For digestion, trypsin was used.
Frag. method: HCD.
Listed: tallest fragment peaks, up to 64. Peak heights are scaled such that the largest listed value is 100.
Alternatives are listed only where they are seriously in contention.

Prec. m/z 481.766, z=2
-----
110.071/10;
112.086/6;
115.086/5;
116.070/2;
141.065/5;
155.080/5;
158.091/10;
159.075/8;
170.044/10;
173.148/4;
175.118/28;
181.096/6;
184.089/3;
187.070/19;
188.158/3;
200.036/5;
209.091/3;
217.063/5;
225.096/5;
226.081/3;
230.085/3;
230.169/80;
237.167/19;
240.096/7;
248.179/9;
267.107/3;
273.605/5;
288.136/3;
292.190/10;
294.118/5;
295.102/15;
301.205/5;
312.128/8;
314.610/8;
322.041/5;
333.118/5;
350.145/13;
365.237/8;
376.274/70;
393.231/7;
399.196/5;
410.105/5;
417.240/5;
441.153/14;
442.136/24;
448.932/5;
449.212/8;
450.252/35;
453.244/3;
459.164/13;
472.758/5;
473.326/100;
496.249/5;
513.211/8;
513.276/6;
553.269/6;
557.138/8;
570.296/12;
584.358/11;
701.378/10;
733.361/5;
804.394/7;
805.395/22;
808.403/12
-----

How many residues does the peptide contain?
Residue count: 7.

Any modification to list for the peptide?
The answer is yes: a TMT 6/10/11-plex tag on the N-terminus.

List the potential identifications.
[TMT6plex]-YGPPGSR (95%)

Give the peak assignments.
- whole tag, 230.169
- b2, 450.252
- y1, 175.118
- y6, 570.296
- b5, 701.378
- y1-NH3, 158.091
- a1, 365.237
- b1, 393.231
- R-NH3 immonium, 112.086
- y5, 513.276
- y6-NH3, 553.269
- y4-NH3, 399.196
- prec-H2O++, 472.758
- y5-NH3, 496.249

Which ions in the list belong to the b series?
b1, b2 and b5.